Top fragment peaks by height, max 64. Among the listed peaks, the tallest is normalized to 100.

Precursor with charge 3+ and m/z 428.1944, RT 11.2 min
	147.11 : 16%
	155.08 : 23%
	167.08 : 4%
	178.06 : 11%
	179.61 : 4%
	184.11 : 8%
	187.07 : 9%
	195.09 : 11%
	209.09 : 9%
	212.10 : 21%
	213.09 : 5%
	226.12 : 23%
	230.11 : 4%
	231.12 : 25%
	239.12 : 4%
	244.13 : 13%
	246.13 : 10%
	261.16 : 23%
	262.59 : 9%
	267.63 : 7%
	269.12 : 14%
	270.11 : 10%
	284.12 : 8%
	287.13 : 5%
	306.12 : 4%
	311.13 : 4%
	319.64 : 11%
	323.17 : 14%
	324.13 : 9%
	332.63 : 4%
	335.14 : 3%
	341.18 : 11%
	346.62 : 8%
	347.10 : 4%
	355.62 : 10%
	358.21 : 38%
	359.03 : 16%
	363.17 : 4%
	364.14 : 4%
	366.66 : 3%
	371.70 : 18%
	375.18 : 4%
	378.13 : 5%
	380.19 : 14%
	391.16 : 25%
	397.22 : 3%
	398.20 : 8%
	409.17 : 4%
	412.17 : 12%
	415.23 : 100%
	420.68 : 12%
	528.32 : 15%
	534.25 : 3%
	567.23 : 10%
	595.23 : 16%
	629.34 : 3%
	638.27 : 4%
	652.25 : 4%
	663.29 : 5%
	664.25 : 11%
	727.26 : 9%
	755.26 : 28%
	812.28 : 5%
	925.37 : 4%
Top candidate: C[+39.9949]KHGEC[+57.0215]IGPNK - 70%; else anything else - 30%
Annotated peaks:
	147.11 : 16% (y1)
	155.08 : 23% (int(GP))
	167.08 : 4% (unknown)
	178.06 : 11% (unknown)
	179.61 : 4% (y3++)
	184.11 : 8% (int(PN-CO))
	187.07 : 9% (int(GE))
	195.09 : 11% (int(HG))
	209.09 : 9% (unknown)
	212.10 : 21% (int(PN))
	213.09 : 5% (unknown)
	226.12 : 23% (unknown)
	230.11 : 4% (unknown)
	231.12 : 25% (unknown)
	239.12 : 4% (unknown)
	244.13 : 13% (y2-NH3)
	246.13 : 10% (unknown)
	261.16 : 23% (y2)
	262.59 : 9% (unknown)
	267.63 : 7% (unknown)
	269.12 : 14% (int(GPN))
	270.11 : 10% (unknown)
	284.12 : 8% (unknown)
	287.13 : 5% (unknown)
	306.12 : 4% (int(HGE-H2O))
	311.13 : 4% (unknown)
	319.64 : 11% (unknown)
	323.17 : 14% (unknown)
	324.13 : 9% (int(HGE))
	332.63 : 4% (unknown)
	335.14 : 3% (unknown)
	341.18 : 11% (y3-NH3)
	346.62 : 8% (unknown)
	347.10 : 4% (int(GEC[+57.0215]))
	355.62 : 10% (unknown)
	358.21 : 38% (y3)
	359.03 : 16% (unknown)
	363.17 : 4% (unknown)
	364.14 : 4% (unknown)
	366.66 : 3% (unknown)
	371.70 : 18% (unknown)
	375.18 : 4% (unknown)
	378.13 : 5% (b6++)
	380.19 : 14% (unknown)
	391.16 : 25% (b3-H2O)
	397.22 : 3% (y4-H2O)
	398.20 : 8% (y4-NH3)
	409.17 : 4% (b3)
	412.17 : 12% (unknown)
	415.23 : 100% (y4)
	420.68 : 12% (unknown)
	528.32 : 15% (y5)
	534.25 : 3% (unknown)
	567.23 : 10% (a5)
	595.23 : 16% (b5)
	629.34 : 3% (unknown)
	638.27 : 4% (unknown)
	652.25 : 4% (unknown)
	663.29 : 5% (unknown)
	664.25 : 11% (unknown)
	727.26 : 9% (a6)
	755.26 : 28% (b6)
	812.28 : 5% (unknown)
	925.37 : 4% (b8)

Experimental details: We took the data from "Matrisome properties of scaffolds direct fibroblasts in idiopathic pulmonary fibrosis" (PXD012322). The sample was sourced from Homo sapiens. Sample details: clinical group: healthy. The sample was digested using trypsin. Spectra were recorded on Q Exactive using HCD fragmentation.